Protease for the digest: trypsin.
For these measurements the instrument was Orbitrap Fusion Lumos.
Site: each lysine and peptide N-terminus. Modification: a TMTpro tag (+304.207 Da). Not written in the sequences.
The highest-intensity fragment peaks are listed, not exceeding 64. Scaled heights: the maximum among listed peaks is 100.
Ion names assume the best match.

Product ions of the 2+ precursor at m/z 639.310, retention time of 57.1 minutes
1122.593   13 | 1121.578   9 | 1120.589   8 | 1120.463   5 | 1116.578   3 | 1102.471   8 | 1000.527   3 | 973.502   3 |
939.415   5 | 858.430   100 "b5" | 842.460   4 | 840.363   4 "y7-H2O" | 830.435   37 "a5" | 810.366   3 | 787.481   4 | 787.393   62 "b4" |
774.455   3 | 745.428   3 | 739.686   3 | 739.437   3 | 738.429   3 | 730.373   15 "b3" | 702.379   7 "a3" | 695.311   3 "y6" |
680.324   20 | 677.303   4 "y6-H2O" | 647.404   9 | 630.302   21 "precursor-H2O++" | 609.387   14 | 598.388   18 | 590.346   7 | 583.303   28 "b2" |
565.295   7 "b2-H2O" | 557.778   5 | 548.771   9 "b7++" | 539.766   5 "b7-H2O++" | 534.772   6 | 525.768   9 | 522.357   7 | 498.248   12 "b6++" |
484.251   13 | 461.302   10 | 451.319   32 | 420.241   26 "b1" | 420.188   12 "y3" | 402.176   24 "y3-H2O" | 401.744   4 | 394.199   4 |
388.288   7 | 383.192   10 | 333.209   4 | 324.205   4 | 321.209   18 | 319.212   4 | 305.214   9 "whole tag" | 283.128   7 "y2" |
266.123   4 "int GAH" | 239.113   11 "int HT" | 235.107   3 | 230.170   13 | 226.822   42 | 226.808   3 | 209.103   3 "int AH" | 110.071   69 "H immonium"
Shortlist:
* DYFGAHTY	near certain
Elemental formula: C54[13C]7H81N11[15N]2O17 | Theoretical neutral mass: 1276.6049 Da | Matched intensity: 58% | Cleavages seen: 7 of 7 | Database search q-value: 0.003 | Neutral mass: 1276.605 Da | Residues the ladder does not order: none